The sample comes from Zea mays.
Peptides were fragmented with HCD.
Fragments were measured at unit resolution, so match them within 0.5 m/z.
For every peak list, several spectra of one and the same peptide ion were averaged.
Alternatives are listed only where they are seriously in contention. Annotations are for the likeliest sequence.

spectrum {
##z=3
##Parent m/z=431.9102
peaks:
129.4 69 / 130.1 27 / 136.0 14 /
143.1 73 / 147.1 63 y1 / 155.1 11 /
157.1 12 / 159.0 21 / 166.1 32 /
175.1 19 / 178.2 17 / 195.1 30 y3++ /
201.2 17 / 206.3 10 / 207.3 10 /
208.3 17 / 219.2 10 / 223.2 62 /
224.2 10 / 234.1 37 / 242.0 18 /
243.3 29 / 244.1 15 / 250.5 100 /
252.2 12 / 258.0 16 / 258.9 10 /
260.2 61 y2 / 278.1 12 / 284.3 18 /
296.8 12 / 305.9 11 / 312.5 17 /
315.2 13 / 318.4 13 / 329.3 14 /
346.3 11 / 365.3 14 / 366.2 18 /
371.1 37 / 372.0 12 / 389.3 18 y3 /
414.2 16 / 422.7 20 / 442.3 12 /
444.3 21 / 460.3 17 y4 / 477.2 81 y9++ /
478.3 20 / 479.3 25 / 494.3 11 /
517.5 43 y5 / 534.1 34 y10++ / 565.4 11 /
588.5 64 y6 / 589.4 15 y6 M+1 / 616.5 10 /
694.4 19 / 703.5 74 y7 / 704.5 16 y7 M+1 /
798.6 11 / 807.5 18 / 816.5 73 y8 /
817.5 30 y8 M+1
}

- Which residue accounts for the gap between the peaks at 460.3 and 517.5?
  The spacing of 57.2 matches glycine (G), whose residue mass is 57.0.

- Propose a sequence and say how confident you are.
  * GGILHIDAGAELK, 0.99

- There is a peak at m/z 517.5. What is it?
  The signal at m/z 517.5 is annotated y5: the last 5 residues (GAELK), charge 1+.